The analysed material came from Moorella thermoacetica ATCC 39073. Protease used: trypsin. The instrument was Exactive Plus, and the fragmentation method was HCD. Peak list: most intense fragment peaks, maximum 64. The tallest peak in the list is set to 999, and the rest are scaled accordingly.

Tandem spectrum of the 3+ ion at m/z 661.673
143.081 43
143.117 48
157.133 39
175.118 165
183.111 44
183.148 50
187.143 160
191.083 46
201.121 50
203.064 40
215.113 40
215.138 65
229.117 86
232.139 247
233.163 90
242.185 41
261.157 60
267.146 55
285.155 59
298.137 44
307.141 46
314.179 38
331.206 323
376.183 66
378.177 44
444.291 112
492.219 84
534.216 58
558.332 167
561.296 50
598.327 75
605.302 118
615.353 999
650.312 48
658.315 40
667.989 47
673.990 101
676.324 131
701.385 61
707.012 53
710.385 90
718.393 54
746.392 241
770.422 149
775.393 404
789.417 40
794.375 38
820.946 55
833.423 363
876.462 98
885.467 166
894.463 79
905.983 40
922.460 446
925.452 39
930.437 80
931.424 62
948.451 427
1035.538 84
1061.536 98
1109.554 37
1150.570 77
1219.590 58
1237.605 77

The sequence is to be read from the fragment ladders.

Precursor: m/z 661.673; charge: 3+; neutral mass: 1981.997 Da.

y ladder, read from the C-terminal end, beginning with water plus a proton (19.018):
y1 175.118: +156.100 = R
y2 232.139: +57.021 = G
y3 331.206: +99.067 = V
y4 444.291: +113.085 = L/I
y5 558.332: +114.041 = N
y6 615.353: +57.021 = G
y7 746.392: +131.039 = M
y8 833.423: +87.031 = S
y9 948.451: +115.028 = D
y10 1061.536: +113.085 = L/I
MH+ exceeds the last y ion by 921.47, corresponding to a gap of unknown composition

Stepping through the b ions from the N-terminus, beginning from a proton (1.007):
b2 242.185: +241.178 = perhaps K + L/I (order unknown)
b(n) 561.296: +319.111 = a gap of unknown composition
b(n) 676.324: +115.028 = D
b(n) 775.393: +99.069 = V
b(n) 922.460: +147.067 = F
b(n) 1035.538: +113.078 = L/I
b(n) 1150.570: +115.032 = D
b(n) 1237.605: +87.035 = S

Combined: [gap 241.178][gap 319.111]DVFLDSMGNLVGR. These steps give only the mass of each gap. Mass does not tell L from I, so L stands for either.

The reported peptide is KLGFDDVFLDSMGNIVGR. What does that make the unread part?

Gap 241.178 -> KL (241.179)
Gap 319.111 -> GFD (319.117)
Peptide mass: 1981.993 Da (calculated).

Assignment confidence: near certain
Matched peaks:
  615.353 y6+
  922.460 b8+
  948.451 y9+
  775.393 b7+
  833.423 y8+
  331.206 y3+
  232.139 y2+
  746.392 y7+
  558.332 y5+
  175.118 y1+
  676.324 b6+
  444.291 y4+
  1061.536 y10+
  233.163 int FL-CO
  229.117 int LD
  1035.538 b9+
  930.437 y9-H2O+
  894.463 a8+
  1150.570 b10+
  1237.605 b11+
  598.327 y6-NH3+
  376.183 int FLD
  931.424 y9-NH3+
  261.157 int FL
  285.155 int GNI
  1219.590 b11-H2O+
  561.296 b5+
  201.121 int LD-CO
  242.185 b2+
  203.064 int DS
  658.315 b6-H2O+
  215.113 y2-NH3+
  314.179 y3-NH3+